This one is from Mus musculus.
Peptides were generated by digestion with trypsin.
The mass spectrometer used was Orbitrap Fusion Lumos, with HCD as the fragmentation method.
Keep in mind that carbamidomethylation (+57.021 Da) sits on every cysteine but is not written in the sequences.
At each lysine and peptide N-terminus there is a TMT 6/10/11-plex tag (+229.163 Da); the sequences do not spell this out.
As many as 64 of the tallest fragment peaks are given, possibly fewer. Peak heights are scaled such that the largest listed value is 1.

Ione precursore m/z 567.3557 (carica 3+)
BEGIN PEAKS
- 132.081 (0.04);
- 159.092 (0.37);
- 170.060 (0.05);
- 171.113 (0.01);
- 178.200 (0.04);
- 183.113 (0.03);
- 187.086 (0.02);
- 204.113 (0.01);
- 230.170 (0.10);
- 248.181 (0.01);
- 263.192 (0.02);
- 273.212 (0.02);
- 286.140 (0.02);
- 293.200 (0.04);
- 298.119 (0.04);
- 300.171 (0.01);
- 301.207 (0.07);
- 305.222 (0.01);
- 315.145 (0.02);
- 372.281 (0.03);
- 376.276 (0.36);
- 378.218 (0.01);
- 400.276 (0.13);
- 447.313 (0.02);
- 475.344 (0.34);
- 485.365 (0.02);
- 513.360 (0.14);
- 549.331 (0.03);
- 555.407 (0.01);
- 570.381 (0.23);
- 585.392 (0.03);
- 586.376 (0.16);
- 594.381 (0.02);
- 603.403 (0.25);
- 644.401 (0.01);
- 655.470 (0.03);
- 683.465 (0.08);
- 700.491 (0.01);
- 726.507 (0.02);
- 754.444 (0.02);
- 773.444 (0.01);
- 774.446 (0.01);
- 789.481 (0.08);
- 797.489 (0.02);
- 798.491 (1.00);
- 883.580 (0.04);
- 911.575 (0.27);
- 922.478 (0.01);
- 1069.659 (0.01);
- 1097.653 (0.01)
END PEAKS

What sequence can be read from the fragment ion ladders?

With m/z 567.3557 and charge 3+, the precursor has a neutral mass of 1699.045 Da.

y-ion series, C-terminus onward, starting at 19.018 (water plus a proton):
y1 376.276: +357.258 = K(+229.16)
y2 475.344: +99.068 = V
y3 603.403: +128.059 = Q
y4 789.481: +186.078 = W
The gap from the last y ion to the whole peptide (MH+) is 910.57, which corresponds to residues left unassigned

For the b series, read from the N-terminus and start from a proton (1.007):
b1 301.207: +300.200 = A with the terminal +229.16
b2 400.276: +99.069 = V
b3 513.360: +113.084 = L/I
b4 570.381: +57.021 = G
b5 683.465: +113.084 = L/I
b6 798.491: +115.026 = D
b7 911.575: +113.084 = L/I
b8 1097.653: +186.078 = W
MH+ minus water minus the last b ion: 584.39 = residues left unassigned

Result: AVLGLDLWQVK, 1699.044 Da (calculated). The masses do not tell L from I, so that choice is not read from the ladders.

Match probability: 0.99
Annotated peaks: imm W = 159.092; int. LG = 171.113; tag ion = 230.170; a1 = 273.212; int. GLD = 286.140; int. LW = 300.171; b1 = 301.207; int. WQ = 315.145; a2 = 372.281; y1 = 376.276; b2 = 400.276; y2 = 475.344; a3 = 485.365; b3 = 513.360; b4 = 570.381; y3-H2O = 585.392; y3-NH3 = 586.376; y3 = 603.403; a5 = 655.470; b5 = 683.465; y4 = 789.481; b6 = 798.491; a7 = 883.580; b7 = 911.575; a8 = 1069.659; b8 = 1097.653